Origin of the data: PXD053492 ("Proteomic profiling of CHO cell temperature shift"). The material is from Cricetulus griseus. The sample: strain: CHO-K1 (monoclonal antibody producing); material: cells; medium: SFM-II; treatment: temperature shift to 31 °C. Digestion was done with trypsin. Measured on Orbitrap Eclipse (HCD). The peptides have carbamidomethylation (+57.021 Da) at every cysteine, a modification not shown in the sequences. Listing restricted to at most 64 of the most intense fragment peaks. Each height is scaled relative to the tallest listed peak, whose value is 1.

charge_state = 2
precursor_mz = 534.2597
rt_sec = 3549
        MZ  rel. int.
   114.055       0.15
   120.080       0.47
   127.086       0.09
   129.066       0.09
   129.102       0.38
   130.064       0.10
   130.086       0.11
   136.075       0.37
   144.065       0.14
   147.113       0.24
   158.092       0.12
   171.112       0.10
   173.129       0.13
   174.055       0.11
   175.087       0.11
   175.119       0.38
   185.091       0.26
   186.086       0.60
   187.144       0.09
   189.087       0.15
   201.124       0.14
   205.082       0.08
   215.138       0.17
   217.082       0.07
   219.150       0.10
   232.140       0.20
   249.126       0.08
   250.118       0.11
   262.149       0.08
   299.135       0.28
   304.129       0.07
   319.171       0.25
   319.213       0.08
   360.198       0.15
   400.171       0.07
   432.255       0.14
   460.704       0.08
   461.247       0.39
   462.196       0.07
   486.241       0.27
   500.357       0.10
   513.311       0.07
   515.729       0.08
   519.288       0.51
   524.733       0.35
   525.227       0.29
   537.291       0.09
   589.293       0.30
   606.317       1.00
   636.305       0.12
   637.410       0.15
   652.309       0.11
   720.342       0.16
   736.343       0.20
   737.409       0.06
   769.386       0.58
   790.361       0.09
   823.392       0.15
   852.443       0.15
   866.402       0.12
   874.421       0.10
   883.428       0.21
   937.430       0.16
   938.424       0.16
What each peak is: 175.119 [y_1 +R]; 262.149 [y_2 +S]; 319.171 [y_3 +G]; 432.255 [y_4 +I]; 519.288 [y_5 +S]; 606.317 [y_6 +S]; 769.386 [y_7 +Y]; 883.428 [y_8 +N]; 114.055 [b_1 +[Acetyl]-A]; 185.091 [b_2 +A]; 299.135 [b_3 +N]; 462.196 [b_4 +Y]; 158.092 [y_1-NH3]; 589.293 [y_6-NH3]; 866.402 [y_8-NH3]; 937.430 [y_9-NH3]; 171.112 [internal-IG]; 173.129 [internal-SI-CO]; 186.086 [internal-AN]; 201.124 [internal-SI]; 136.075 [imm Y]
Peptide matches: {"[Acetyl]-AANYSSIGSR": "99%"}
Modifications: acetylation on the N-terminus | Calculated monoisotopic mass: 1066.5043 Da | Precursor error: +0.5 ppm | Bonds covered: 9 of 9 | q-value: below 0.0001 | Protein: Transmembrane protein 43 (Tmem43, G3GS14) | Position in protein: 2-11 | Neutral mass: 1066.505 Da | Residues whose order the peaks leave open: none